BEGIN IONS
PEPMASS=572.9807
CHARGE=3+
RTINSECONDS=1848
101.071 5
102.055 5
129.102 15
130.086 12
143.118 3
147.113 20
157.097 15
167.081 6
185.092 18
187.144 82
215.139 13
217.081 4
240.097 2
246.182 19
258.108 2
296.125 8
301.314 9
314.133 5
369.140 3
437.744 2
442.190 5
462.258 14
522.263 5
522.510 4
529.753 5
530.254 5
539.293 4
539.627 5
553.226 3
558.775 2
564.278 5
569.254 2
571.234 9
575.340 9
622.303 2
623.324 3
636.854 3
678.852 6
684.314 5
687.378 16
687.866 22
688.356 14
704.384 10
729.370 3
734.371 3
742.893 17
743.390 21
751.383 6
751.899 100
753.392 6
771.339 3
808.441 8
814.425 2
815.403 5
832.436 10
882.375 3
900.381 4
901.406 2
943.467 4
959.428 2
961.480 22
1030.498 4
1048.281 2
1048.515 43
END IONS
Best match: TIETLRENSERQIK (0.99)
PTMs: none; Monoisotopic mass: 1715.9166 Da; Backbone bonds with an ion: 7 of 13; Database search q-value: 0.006; Protein: Girdin (Ccdc88a, Q5SNZ0); Location: 541-554; Species: Mus musculus; Precursor neutral mass: 1715.920 Da
Ions assigned: 751.899: y12^2+ | 187.144: a2 | 743.390: y12-H2O^2+ 13C | 147.113: y1 | 742.893: y12-H2O^2+ | 687.378: y11^2+ | 129.102: y1-H2O | 215.139: b2 | 130.086: y1-NH3 | 808.441: y13^2+ | 539.627: y13^3+ 13C | 102.055: imm. E | 101.071: imm. Q | 217.081: internal-SE | 539.293: y13^3+ | 729.370: b12^2+ | 636.854: y10^2+ | 437.744: y7^2+

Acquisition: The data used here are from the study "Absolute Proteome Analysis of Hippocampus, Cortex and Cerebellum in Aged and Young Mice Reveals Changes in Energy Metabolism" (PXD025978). Sample source (organism): Mus musculus. The sample: strain: C57BL/10J; extract: SDS lysate, MED FASP LysC and trypsin digest. The proteins had been digested by trypsin. Spectra were recorded on Q Exactive HF using HCD fragmentation.